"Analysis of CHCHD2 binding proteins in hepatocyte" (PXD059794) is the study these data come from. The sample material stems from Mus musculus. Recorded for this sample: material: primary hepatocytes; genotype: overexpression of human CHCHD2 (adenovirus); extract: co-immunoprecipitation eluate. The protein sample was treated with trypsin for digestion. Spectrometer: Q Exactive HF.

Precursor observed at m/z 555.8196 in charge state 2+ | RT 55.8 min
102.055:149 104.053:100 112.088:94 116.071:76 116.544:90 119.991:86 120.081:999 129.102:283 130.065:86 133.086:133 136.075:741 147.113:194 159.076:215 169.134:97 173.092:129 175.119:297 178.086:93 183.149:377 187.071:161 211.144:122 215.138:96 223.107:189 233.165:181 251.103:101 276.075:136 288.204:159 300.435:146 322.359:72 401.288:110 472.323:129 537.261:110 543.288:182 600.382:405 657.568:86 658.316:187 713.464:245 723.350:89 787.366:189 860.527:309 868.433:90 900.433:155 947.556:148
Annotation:
y1 +R 175.119
y2 +I 288.204
y3 +L 401.288
y4 +A 472.323
y5 +Q 600.382
y6 +I 713.464
y7 +F 860.527
y8 +S 947.556
b2 +YS 251.103
a2 223.107
immonium R-NH3 112.088
immonium F 120.081
immonium Y 136.075
Assignment: YSFIQALIR 99%
Molecular formula: C53H83N13O13; Error: +1.2 ppm; Share of listed intensity explained: 49%; Backbone bonds with an ion: 8 of 8; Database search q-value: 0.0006; From protein: MKIAA0225 protein (Nup205, Q6ZQG1); Protein positions: 2048-2056